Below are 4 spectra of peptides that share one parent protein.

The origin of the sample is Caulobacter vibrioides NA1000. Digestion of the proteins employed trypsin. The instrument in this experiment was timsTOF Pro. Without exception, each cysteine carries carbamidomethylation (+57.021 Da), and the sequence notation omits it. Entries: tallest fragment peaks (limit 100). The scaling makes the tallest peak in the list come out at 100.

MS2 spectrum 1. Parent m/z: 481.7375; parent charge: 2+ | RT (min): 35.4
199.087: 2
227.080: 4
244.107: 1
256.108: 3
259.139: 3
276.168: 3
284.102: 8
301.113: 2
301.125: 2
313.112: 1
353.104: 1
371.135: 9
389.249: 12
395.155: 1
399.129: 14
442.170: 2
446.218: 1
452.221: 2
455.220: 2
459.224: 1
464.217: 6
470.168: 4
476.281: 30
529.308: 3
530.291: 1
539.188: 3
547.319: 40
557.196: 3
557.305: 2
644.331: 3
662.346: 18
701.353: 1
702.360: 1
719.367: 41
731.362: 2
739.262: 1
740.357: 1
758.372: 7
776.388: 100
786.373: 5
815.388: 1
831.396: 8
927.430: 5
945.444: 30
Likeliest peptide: WGGDASITR
Probability: 0.99
Alternative assignments: nothing close
Fragment assignments: y2 (276.168) | y3 (389.249) | y4 (476.281) | y5 (547.319) | y6 (662.346) | y7 (719.367) | y8 (776.388) | b2 (244.107) | b3 (301.125) | y2-NH3 (259.139) | y5-H2O (529.308) | y5-NH3 (530.291) | y6-H2O (644.331) | y7-H2O (701.353) | y8-H2O (758.372) | internal GGDA (301.113)

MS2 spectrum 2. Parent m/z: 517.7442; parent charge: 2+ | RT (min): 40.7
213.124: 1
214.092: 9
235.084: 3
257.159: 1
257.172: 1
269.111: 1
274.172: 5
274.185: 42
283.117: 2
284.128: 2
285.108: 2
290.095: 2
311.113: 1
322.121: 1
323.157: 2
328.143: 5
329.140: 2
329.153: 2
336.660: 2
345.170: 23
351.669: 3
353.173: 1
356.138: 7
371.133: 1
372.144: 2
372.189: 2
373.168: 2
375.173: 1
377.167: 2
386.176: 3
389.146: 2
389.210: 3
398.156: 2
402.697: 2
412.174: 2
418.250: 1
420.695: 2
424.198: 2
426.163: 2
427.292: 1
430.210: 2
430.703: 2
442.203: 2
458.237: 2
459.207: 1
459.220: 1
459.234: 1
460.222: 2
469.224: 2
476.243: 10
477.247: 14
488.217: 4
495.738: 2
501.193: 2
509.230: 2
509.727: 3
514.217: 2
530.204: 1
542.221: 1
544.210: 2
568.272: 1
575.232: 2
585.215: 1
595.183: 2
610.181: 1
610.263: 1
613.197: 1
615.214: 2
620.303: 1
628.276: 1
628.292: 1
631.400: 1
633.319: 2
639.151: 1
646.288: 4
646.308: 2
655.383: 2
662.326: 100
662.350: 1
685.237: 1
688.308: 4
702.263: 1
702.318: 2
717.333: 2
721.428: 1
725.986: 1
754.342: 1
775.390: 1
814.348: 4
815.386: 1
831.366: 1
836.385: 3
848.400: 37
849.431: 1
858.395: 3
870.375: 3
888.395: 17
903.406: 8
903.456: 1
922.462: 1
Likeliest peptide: WWWSDVR
Probability: 0.98
Alternative assignments: nothing close
Fragment assignments: y2 (274.185) | y3 (389.210) | y4 (476.243) | y5 (662.326) | y6 (848.400) | b2 (373.168) | b4 (646.288) | y2-NH3 (257.159) | y3-NH3 (372.189) | y4-H2O (458.237) | y4-NH3 (459.220) | y5-NH3++ (323.157) | y6-NH3 (831.366) | b4-H2O (628.276) | a2 (345.170) | p-NH3++ (509.230) | internal WSD-H2O (371.133) | internal WSD (389.146)

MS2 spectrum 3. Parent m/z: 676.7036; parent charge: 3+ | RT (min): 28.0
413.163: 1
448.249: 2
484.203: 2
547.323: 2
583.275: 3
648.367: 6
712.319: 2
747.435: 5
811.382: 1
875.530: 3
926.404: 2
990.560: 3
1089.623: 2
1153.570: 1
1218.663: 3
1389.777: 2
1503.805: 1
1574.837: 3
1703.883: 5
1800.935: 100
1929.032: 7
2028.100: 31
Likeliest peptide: VKPEADAVEVDKVTVTATR
Probability: 0.99
Alternative assignments: nothing close
Fragment assignments: y4 (448.249) | y5 (547.323) | y6 (648.367) | y7 (747.435) | y8 (875.530) | y9 (990.560) | y10 (1089.623) | y11 (1218.663) | y14 (1503.805) | y15 (1574.837) | y16 (1703.883) | y17 (1800.935) | y18 (1929.032) | b11 (1153.570) | p (2028.100) | internal PEAD (413.163) | internal PEADA (484.203) | internal PEADAV (583.275)

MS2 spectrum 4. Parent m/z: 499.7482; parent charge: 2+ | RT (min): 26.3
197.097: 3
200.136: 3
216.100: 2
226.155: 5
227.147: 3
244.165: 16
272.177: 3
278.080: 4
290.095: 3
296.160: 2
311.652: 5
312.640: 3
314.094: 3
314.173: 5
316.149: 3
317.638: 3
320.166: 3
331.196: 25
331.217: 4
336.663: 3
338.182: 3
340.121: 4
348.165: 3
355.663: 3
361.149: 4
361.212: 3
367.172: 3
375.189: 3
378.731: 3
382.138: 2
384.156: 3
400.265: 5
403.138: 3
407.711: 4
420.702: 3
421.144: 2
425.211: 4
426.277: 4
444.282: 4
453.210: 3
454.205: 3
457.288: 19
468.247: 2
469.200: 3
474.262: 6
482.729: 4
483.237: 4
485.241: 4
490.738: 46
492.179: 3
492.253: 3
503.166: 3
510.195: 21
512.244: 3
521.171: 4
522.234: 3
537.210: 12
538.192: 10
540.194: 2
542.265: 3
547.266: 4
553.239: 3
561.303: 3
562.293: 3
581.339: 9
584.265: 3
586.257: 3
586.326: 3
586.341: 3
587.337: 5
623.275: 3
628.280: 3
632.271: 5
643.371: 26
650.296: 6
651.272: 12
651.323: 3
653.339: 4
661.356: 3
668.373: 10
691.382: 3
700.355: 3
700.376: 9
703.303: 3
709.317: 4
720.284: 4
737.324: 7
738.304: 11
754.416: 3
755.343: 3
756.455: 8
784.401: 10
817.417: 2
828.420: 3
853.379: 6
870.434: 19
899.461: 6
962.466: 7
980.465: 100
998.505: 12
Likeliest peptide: QSDSHLSPK
Probability: 0.99
Alternative assignments: nothing close
Fragment assignments: y2 (244.165) | y3 (331.196) | y4 (444.282) | y5 (581.339) | y6 (668.373) | y8 (870.434) | b2 (216.100) | b7 (755.343) | y2-H2O (226.155) | y3-NH3 (314.173) | y4-H2O (426.277) | b3-NH3 (314.094) | b5-H2O (537.210) | b5-NH3 (538.192) | b6-H2O (650.296) | b6-NH3 (651.272) | b7-H2O (737.324) | b7-NH3 (738.304) | p-H2O++ (490.738) | internal SHL (338.182) | internal SHLS (425.211) | internal DSHL (453.210)

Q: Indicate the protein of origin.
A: TonB-dependent outer membrane channel HutA (hutA, A0A0H3CA06).

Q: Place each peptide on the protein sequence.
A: VKPEADAVEVDKVTVTATR (27-45), WGGDASITR (386-394), QSDSHLSPK (464-472), WWWSDVR (700-706).

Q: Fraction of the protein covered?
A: 6% coverage, from 44 of 733 residues.